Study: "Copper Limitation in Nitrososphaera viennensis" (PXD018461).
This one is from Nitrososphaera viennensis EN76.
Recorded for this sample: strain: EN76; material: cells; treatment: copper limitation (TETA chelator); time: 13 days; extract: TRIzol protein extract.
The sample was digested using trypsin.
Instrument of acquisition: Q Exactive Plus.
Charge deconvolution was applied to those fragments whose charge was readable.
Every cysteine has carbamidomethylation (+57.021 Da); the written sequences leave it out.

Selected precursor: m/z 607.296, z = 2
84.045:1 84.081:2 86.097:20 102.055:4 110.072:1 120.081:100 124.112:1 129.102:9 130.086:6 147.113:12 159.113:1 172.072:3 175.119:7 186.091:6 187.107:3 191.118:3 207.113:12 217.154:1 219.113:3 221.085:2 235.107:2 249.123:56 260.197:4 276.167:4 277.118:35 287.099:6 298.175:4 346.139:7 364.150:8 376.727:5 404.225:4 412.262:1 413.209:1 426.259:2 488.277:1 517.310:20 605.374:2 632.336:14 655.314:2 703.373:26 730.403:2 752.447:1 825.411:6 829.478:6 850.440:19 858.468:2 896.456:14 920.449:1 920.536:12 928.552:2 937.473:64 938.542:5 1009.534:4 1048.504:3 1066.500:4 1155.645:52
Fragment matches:
  175.12 y1
  276.17 y2
  404.23 y3
  517.31 y4
  632.34 y5
  703.37 y6
  850.44 y7
  937.47 y8
  277.12 b2
  364.15 b3
  920.45 y8-NH3
  1048.50 y9-H2O
  346.14 b3-H2O
  249.12 a2
  191.12 internal FA-CO
  207.11 internal SF-CO
  219.11 internal FA
  235.11 internal SF
  84.05 immonium E-H2O
  86.10 immonium L/I
  102.06 immonium E
  120.08 immonium F
Candidate sequences:
* FESFADLQTR | secure
Modified residues: none
Formula: C54H80N14O18
Calculated mass: 1212.5775 Da
Share of listed intensity explained: 69%
Protein: RNA-binding protein (NVIE_028470, A0A060HUK8)
Residues: 75-84
Species: Nitrososphaera viennensis
Measured neutral mass: 1212.577 Da
Order not fixed by the main ion series: F1-E2